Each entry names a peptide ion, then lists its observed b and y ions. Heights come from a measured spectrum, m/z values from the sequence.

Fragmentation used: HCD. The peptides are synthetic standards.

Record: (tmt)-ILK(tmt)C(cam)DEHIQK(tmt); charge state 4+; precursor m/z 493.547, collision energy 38
- 252.67[2] <y2^2>
- 309.21[2] <y3^2>
- 343.25[5] <b1>
- 376.28[32] <y1>
- 377.74[9] <y4^2>
- 407.30[7] <b3^2>
- 442.26[10] <y5^2>
- 452.26[18] <b7^3>
- 456.34[2] <b2>
- 487.32[22] <b4^2>
- 489.95[1] <b8^3>
- 504.33[70] <y2>
- 532.64[3] <b9^3>
- 543.64[2] <y9^3>
- 544.83[100] <b5^2>
- 609.35[85] <b6^2>
- 617.42[28] <y3>
- 677.88[29] <b7^2>
- 734.42[1] <b8^2>
- 754.48[2] <y4>

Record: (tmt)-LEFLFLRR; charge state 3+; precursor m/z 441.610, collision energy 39
- 166.11[2] <y2^2>
- 175.12[65] <y1>
- 222.66[5] <y3^2>
- 296.19[10] <y4^2>
- 331.22[5] <y2>
- 343.25[27] <b1>
- 352.73[4] <y5^2>
- 426.27[21] <y6^2>
- 444.30[22] <y3>
- 472.30[100] <b2>
- 490.79[17] <y7^2>
- 574.86[8] <b7^2>
- 591.37[33] <y4>
- 619.37[64] <b3>
- 704.46[8] <y5>
- 732.45[20] <b4>
- 851.53[4] <y6>
- 879.52[6] <b5>
- 980.57[2] <y7>

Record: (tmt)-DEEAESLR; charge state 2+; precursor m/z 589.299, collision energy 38
- 175.12[100] <y1>
- 288.20[7] <y2>
- 345.20[37] <b1>
- 375.24[50] <y3>
- 474.24[21] <b2>
- 504.28[3] <y4>
- 603.28[47] <b3>
- 674.32[41] <b4>
- 704.36[14] <y6>
- 803.36[58] <b5>
- 833.40[31] <y7>
- 890.39[45] <b6>

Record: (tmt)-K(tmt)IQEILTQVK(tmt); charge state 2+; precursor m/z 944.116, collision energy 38
- 376.28[100] <y1>
- 475.34[38] <y2>
- 535.85[15] <b5^2>
- 587.43[77] <b1>
- 592.39[15] <b6^2>
- 603.40[27] <y3>
- 642.92[15] <b7^2>
- 700.51[19] <b2>
- 704.45[31] <y4>
- 706.95[12] <b8^2>
- 756.48[8] <b9^2>
- 817.53[27] <y5>
- 828.57[15] <b3>
- 930.62[15] <y6>
- 957.61[42] <b4>
- 1059.66[8] <y7>
- 1070.70[35] <b5>
- 1183.78[31] <b6>
- 1187.72[19] <y8>
- 1284.83[15] <b7>
- 1300.80[12] <y9>
- 1412.89[15] <b8>
- 1511.96[15] <b9>

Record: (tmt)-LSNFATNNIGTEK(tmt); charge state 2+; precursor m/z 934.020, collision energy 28
- 343.25[48] <b1>
- 376.28[70] <y1>
- 430.29[28] <b2>
- 505.32[21] <y2>
- 544.33[41] <b3>
- 606.37[17] <y3>
- 663.39[100] <y4>
- 691.40[41] <b4>
- 762.43[41] <b5>
- 776.47[26] <y5>
- 863.48[21] <b6>
- 890.51[26] <y6>
- 977.53[21] <b7>
- 1004.56[20] <y7>
- 1091.57[35] <b8>
- 1105.61[28] <y8>
- 1176.64[28] <y9>
- 1204.65[23] <b9>
- 1261.67[6] <b10>
- 1323.71[12] <y10>
- 1362.72[6] <b11>
- 1437.75[7] <y11>
- 1491.76[12] <b12>
- 1524.79[18] <y12>

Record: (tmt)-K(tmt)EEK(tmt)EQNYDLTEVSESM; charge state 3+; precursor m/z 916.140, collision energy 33
- 150.06[32] <y1>
- 237.09[63] <y2>
- 358.74[4] <b2^2>
- 423.26[3] <b3^2>
- 453.16[4] <y4>
- 552.23[3] <y5>
- 587.43[10] <b1>
- 601.89[6] <b4^2>
- 666.41[10] <b5^2>
- 716.47[6] <b2>
- 730.44[11] <b6^2>
- 787.46[27] <b7^2>
- 845.51[4] <b3>
- 868.99[16] <b8^2>
- 926.51[100] <b9^2>
- 983.05[38] <b10^2>
- 1033.57[29] <b11^2>
- 1098.09[82] <b12^2>
- 1147.63[27] <b13^2>
- 1191.14[11] <b14^2>
- 1255.67[8] <b15^2>

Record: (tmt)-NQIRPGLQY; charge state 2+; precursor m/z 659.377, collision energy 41
- 182.08[14] <y1>
- 310.14[11] <y2>
- 344.21[39] <b1>
- 371.23[11] <b4^2>
- 448.27[6] <b6^2>
- 472.27[100] <b2>
- 504.81[6] <b7^2>
- 568.84[4] <b8^2>
- 577.30[42] <y5>
- 585.36[49] <b3>
- 733.40[9] <y6>
- 741.46[4] <b4>
- 846.48[14] <y7>
- 974.54[17] <y8>
- 1008.62[4] <b7>

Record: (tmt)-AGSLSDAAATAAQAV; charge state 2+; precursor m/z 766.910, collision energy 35
- 118.09[15] <y1>
- 189.12[5] <y2>
- 301.21[9] <b1>
- 317.18[4] <y3>
- 358.23[4] <b2>
- 388.22[4] <y4>
- 445.26[15] <b3>
- 558.34[29] <b4>
- 645.38[15] <b5>
- 760.40[100] <b6>
- 831.44[93] <b7>
- 902.48[78] <b8>
- 973.52[47] <b9>
- 1074.56[20] <b10>
- 1145.60[13] <b11>
- 1216.64[16] <b12>

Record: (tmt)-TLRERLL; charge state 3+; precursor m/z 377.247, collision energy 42
- 132.10[22] <y1>
- 245.19[5] <y2>
- 300.71[25] <b3^2>
- 331.22[100] <b1>
- 343.72[10] <y5^2>
- 365.23[13] <b4^2>
- 400.26[8] <y6^2>
- 401.29[15] <y3>
- 444.30[21] <b2>
- 530.33[23] <y4>
- 729.45[12] <b4>